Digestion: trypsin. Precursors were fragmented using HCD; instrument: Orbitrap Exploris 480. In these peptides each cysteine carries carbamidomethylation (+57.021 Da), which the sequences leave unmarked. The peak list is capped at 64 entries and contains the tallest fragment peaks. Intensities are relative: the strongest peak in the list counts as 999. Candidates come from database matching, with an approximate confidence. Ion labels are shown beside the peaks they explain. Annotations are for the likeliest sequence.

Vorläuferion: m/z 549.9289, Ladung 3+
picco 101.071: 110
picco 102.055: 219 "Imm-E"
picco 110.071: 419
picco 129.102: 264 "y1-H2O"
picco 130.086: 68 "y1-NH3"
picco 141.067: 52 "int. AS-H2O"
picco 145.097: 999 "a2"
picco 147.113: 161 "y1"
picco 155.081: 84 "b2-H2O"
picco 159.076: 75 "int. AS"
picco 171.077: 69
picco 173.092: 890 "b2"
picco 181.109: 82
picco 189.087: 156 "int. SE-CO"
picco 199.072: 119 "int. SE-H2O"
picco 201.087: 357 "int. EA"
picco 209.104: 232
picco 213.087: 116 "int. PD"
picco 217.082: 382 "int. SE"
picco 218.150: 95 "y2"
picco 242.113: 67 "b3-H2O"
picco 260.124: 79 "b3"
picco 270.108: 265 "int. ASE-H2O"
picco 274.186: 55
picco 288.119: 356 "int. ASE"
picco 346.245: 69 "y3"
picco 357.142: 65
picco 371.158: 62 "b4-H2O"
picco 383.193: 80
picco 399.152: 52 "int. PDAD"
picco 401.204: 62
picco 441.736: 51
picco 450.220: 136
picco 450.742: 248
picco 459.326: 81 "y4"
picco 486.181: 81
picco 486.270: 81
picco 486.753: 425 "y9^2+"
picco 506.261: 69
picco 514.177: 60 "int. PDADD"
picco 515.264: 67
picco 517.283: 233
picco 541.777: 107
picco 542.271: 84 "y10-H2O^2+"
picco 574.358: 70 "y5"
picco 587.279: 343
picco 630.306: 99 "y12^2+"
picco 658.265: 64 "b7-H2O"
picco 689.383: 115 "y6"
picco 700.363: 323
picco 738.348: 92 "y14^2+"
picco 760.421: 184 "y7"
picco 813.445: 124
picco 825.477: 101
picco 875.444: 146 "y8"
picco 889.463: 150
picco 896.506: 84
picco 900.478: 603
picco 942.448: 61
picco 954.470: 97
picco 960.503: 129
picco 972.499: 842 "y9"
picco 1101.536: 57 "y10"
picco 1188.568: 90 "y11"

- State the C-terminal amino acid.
  It is lysine (K).

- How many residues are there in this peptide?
  The peptide is 16 residues long.

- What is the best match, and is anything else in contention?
  * TASEASEPDADDIKAK	firm, 99%

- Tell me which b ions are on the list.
  b2 and b3.

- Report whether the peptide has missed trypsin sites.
  1 skipped, after K14.

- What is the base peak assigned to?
  The ion observed at m/z 145.097 is a2. It represents the first 2 residues (TA), charge 1+, minus CO.